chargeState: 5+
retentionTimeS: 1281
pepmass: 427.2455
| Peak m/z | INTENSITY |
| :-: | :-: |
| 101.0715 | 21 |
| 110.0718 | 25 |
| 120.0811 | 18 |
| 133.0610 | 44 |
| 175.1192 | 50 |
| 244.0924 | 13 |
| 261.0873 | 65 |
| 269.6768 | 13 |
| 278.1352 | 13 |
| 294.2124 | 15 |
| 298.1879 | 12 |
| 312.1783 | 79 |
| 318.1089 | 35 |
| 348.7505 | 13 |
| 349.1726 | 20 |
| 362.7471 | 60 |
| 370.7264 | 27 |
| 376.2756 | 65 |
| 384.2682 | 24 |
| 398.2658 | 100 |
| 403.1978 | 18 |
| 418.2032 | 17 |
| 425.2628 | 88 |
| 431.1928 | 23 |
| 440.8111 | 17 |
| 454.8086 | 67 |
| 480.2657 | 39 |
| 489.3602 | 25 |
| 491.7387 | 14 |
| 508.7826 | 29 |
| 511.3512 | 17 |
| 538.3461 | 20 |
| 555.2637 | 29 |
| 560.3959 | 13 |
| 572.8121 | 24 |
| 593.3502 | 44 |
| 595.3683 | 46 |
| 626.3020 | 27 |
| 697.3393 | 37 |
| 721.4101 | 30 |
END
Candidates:
- [+229.1629]-K[+229.1629]HALLEADVAAHQDR | 99%
Molecular formula: C87[13C]8H156N26[15N]2O27
Calculated mass: 2131.1904 Da
Backbone bonds with an ion: 10 of 14
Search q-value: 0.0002
Explained peaks: 101.0715 [Imm-Q], 110.0718 [Imm-H], 175.1192 [y1], 278.1352 [y4^2], 349.1726 [y6^2], 362.7471 [b2^2], 398.2658 [b3^2], 418.2032 [y3], 454.8086 [b4^2], 491.7387 [y9^2], 511.3512 [b5^2], 555.2637 [y4], 626.3020 [y5], 697.3393 [y6]

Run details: Sample organism: Rattus norvegicus. Proteolysis was carried out with trypsin. Mass spectrometer Q Exactive HF, fragmentation HCD.